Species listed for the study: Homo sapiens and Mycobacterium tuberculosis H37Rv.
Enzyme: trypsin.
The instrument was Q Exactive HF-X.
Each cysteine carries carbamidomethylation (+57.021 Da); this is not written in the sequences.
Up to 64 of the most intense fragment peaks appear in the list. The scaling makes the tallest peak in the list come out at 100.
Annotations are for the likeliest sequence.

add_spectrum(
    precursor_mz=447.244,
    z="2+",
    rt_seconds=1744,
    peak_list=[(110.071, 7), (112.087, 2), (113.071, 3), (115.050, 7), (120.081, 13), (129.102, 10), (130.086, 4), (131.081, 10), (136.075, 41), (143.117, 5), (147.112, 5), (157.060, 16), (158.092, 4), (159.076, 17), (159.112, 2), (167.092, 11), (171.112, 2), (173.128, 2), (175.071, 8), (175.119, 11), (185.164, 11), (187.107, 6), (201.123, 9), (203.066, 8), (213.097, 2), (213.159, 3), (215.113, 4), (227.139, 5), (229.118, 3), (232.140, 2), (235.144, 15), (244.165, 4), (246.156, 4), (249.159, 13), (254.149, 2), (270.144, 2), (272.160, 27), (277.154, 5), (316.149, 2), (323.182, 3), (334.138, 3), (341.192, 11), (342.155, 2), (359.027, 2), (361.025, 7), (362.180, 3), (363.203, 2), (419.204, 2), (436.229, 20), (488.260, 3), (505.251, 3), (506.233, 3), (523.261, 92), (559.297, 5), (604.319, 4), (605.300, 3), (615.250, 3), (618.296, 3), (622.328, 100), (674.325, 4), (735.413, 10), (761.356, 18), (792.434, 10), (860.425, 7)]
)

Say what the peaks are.
622.328 [y6] | 523.261 [y5] | 272.160 [b3] | 436.229 [y4] | 159.076 [b2] | 120.081 [imm. F] | 175.119 [y1] | 185.164 [int. IV-CO] | 792.434 [y8] | 735.413 [y7] | 131.081 [a2] | 187.107 [int. VS] | 143.117 [int. GI-CO] | 158.092 [y1-NH3] | 244.165 [a3] | 215.113 [y2-NH3] | 604.319 [y6-H2O] | 213.159 [int. IV] | 605.300 [y6-NH3] | 506.233 [y5-NH3] | 505.251 [y5-H2O] | 362.180 [y3-NH3] | 254.149 [b3-H2O] | 112.087 [imm. R-NH3] | 419.204 [y4-NH3] | 232.140 [y2] | 171.112 [int. GI] | 159.112 [int. VS-CO]

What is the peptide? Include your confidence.
TGIVSGFGR [99%]

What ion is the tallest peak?
The signal at m/z 622.328 is annotated y6: the last 6 residues (VSGFGR), charge 1+.

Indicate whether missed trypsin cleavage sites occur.
Count: 0.

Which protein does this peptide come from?
Coagulation factor X (F10, P00742, Homo sapiens), residues 358 to 366.

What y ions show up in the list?
y1, y2, y4, y5, y6, y7 and y8.